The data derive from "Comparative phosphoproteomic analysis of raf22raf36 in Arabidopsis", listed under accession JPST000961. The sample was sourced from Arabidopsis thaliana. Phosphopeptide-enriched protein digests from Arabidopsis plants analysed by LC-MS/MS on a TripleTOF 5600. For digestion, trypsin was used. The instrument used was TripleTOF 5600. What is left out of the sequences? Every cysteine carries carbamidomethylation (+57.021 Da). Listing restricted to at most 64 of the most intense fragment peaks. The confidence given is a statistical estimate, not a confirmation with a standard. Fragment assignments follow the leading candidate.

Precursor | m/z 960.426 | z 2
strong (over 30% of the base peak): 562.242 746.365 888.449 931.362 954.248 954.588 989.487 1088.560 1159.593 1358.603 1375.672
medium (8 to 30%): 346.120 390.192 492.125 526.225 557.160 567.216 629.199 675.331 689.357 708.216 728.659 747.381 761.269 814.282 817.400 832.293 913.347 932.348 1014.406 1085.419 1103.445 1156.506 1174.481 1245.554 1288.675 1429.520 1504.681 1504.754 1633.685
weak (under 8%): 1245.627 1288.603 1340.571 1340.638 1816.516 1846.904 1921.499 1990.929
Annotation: 346.120 is internal-EES, 390.192 is y4, 562.242 is y6, 675.331 is y7, 746.365 is y8, 747.381 is y8+i, 761.269 is b7, 814.282 is b8-18, 817.400 is y9, 832.293 is b8, 888.449 is y10, 913.347 is b9-18, 931.362 is b9, 989.487 is y11, 1014.406 is b10-18, 1085.419 is b11-18, 1088.560 is y12, 1103.445 is b11, 1159.593 is y13, 1174.481 is b12, 1340.571 is b14-18, 1358.603 is b14, 1375.672 is y15, 1504.681 is y16
Top candidate: DNGEESEAVTAAAIGDGGEK
Posterior probability: 0.99
Modified residues: none; Chemical formula: C76H122N22O36; Cleavages seen: 11 of 19; Cleavage: one end was not made by the enzyme; Residues whose order the peaks leave open: D1-E4, S6-E7, G15-D16, G17-K20